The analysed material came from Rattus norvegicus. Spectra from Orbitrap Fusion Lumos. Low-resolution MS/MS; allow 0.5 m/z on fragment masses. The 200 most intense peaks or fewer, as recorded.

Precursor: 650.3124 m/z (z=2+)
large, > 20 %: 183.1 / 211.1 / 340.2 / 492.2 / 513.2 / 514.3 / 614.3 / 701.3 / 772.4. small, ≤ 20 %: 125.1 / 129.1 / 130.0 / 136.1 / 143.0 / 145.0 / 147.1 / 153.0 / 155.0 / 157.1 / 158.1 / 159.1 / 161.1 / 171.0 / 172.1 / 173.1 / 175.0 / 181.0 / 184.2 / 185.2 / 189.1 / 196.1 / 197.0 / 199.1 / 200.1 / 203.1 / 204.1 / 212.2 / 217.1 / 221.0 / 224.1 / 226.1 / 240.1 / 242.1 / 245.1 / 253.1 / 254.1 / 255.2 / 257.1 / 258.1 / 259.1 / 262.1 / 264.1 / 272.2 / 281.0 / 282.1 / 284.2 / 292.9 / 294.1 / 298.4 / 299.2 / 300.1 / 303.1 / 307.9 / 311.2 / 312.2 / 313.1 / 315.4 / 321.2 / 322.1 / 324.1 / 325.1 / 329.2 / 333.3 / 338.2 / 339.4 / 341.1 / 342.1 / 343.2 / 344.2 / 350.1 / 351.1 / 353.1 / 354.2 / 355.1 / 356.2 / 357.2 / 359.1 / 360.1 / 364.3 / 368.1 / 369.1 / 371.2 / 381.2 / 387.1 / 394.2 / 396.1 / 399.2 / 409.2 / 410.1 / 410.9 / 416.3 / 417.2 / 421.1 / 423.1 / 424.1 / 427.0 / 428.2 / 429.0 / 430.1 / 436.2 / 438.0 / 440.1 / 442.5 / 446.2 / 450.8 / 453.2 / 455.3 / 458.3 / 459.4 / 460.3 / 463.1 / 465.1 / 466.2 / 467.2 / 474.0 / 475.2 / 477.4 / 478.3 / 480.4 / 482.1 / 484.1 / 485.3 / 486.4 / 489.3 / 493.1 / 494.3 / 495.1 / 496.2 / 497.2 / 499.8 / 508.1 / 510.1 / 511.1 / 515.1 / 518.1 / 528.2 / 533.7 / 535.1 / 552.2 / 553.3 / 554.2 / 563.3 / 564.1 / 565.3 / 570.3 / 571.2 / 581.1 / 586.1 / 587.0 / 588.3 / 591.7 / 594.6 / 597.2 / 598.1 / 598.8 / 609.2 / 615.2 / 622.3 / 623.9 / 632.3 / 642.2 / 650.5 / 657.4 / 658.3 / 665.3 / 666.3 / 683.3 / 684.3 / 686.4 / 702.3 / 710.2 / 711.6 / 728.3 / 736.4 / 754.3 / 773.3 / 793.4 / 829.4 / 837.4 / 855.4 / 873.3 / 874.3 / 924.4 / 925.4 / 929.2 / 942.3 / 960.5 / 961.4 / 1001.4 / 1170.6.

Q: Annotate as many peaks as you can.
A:
157.1,y_1-H2O
175.0,y_1
183.1,a_2
211.1,b_2
312.2,a_3
340.2,b_3
359.1,y_3
360.1,y_3 iso1
409.2,b_4-H2O
416.3,y_4
417.2,y_4 iso1
496.2,y_5-NH3
497.2,y_5-NH3 iso1
510.1,b_5-H2O
513.2,y_5
514.3,y_5 iso1
581.1,b_6-H2O
614.3,y_6
615.2,y_6 iso1
683.3,y_7-H2O
701.3,y_7
702.3,y_7 iso1
754.3,y_8-H2O
772.4,y_8
773.3,y_8 iso1
855.4,y_9-H2O
873.3,y_9
874.3,y_9 iso1
924.4,b_10-NH3
925.4,b_10-NH3 iso1
960.5,y_10
961.4,y_10 iso1
1170.6,y_12-H2O

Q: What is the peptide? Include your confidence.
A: [Ammonia-loss]-QVESTASTPGPSR - 99%

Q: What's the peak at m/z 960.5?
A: The peak at m/z 960.5 comes from y_10, that is, the last 10 residues (STASTPGPSR), charge 1+.

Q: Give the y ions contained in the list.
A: y1, y3, y4, y5, y6, y7, y8, y9 and y10.